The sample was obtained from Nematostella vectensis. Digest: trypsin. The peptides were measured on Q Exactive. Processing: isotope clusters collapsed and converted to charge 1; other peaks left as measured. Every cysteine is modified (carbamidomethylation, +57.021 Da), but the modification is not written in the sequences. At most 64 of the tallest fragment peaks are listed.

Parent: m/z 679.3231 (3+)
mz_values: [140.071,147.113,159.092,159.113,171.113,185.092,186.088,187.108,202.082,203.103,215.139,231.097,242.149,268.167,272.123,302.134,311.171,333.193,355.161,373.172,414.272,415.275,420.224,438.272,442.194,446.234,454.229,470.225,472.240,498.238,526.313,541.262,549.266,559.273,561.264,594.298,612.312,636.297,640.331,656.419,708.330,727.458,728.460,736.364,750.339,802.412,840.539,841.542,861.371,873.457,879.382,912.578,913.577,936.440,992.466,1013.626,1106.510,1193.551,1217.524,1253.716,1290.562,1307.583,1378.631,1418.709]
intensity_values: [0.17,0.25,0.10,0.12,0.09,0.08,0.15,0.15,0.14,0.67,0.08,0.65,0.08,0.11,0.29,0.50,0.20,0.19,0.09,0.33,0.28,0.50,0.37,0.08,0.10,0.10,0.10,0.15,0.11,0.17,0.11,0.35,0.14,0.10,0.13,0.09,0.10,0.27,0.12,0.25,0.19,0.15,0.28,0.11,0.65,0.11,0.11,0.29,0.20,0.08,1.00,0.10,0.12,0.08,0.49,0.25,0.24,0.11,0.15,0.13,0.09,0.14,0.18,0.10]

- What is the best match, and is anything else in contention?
  TEAAVSVANSNLENSESWK
Reliability: 0.99

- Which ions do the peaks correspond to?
  147.113	y1+ +K
333.193	y2+ +W
420.224	y3+ +S
549.266	y4+ +E
636.297	y5+ +S
750.339	y6+ +N
879.382	y7+ +E
992.466	y8+ +L
1106.510	y9+ +N
1193.551	y10+ +S
1307.583	y11+ +N
1378.631	y12+ +A
231.097	b2+ +TE
302.134	b3+ +A
373.172	b4+ +A
472.240	b5+ +V
559.273	b6+ +S
861.371	y7-H2O+
1290.562	y11-NH3+
355.161	b4-H2O+
454.229	b5-H2O+
541.262	b6-H2O+
640.331	b7-H2O+
203.103	a2+
159.113	int(VS-CO)
171.113	int(AV)
186.088	int(AN)
187.108	int(VS)
202.082	int(NS)
242.149	int(AAV)
272.123	int(EAA)
159.092	imm W

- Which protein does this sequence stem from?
  RNA helicase (NEMVEDRAFT_v1g167719, A7S8H2), residues 6 to 24.

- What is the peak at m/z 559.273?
  You are looking at b6+ at m/z 559.273, which corresponds to the first 6 residues (TEAAVS), charge 1+.

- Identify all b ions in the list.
  b2, b3, b4, b5 and b6.

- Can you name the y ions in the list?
  y1, y2, y3, y4, y5, y6, y7, y8, y9, y10, y11 and y12.